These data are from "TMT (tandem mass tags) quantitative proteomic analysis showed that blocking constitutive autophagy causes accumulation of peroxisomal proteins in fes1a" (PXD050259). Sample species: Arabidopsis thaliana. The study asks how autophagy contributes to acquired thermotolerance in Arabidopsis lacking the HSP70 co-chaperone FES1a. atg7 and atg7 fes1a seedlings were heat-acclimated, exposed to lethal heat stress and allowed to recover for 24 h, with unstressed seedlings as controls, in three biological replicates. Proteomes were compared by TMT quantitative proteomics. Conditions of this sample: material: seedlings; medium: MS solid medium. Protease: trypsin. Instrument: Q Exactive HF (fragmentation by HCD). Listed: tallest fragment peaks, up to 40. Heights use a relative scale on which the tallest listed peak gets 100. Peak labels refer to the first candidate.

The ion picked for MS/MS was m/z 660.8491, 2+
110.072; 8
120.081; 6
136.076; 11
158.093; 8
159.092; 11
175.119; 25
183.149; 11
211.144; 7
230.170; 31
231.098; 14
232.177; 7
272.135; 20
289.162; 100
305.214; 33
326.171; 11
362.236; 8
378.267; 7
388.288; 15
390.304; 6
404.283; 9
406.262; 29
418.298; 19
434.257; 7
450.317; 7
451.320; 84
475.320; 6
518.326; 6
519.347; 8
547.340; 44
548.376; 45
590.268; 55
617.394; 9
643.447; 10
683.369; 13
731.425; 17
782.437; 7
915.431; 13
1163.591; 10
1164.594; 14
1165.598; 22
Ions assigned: {"289.162": "y2", "590.268": "y4", "305.214": "whole tag", "406.262": "b1", "175.119": "y1", "272.135": "y2-17", "731.425": "b4", "915.431": "y7", "159.092": "imm(W)", "326.171": "internal-PLD", "158.093": "y1-17", "378.267": "a1", "475.320": "a2"}
Best candidate: (tmtpro)-TPLDWDNR
P(correct): 0.95
Formula: C52[13C]7H90N14[15N]2O18; Calculated monoisotopic mass: 1319.6795 Da; Precursor mass error: +3.2 ppm; Backbone bonds with an ion: 4 of 7; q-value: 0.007; From protein: Probable inactive receptor kinase At2g26730 (At2g26730, O48788); Species: Arabidopsis thaliana; Observed mass: 1319.684 Da; Residues the ladder does not order: P2-D4, W5-D6